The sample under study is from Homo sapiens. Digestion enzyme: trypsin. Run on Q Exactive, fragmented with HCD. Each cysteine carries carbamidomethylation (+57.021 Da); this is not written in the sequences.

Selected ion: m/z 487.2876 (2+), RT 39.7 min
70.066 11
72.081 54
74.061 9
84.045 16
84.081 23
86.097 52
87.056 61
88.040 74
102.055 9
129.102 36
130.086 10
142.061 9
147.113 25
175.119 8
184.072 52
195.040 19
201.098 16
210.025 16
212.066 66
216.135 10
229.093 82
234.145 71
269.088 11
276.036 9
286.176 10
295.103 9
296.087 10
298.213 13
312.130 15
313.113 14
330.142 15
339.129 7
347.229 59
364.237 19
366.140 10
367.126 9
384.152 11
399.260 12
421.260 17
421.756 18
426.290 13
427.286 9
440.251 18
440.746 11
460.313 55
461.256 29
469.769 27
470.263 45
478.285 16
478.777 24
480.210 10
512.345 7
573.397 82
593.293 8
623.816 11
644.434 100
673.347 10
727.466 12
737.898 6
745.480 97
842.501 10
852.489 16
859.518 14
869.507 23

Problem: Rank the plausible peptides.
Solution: NNTALLLSK
Posterior probability: 99%
Other possibilities: nothing close

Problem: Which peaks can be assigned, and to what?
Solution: {"y(1)": 147.11, "y(2)": 234.15, "y(3)": 347.23, "y(4)": 460.31, "y(5)": 573.40, "y(6)": 644.43, "y(7)": 745.48, "y(8)": 859.52, "b(2)": 229.09, "b(3)": 330.14, "y(1)-H2O": 129.10, "y(1)-NH3": 130.09, "y(2)-H2O": 216.14, "y(7)-H2O": 727.47, "y(7)-H2O++": 364.24, "y(8)-NH3": 842.50, "y(8)-H2O++": 421.26, "y(8)-NH3++": 421.76, "b(2)-NH3": 212.07, "b(3)-H2O": 312.13, "b(3)-NH3": 313.11, "b(4)-NH3": 384.15, "a(1)": 87.06, "a(2)": 201.10, "p-H2O++": 478.29, "p-NH3++": 478.78, "TAL internal": 286.18, "ALL internal": 298.21, "TALL internal": 399.26, "imm. T": 74.06, "imm. K-NH3": 84.08, "imm. L/I": 86.10}

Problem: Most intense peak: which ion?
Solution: Identity of m/z 644.434: y(6) - the last 6 residues (ALLLSK), charge 1+.

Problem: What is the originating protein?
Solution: Transcription intermediary factor 1-beta (TRIM28, Q13263), residues 357 to 365.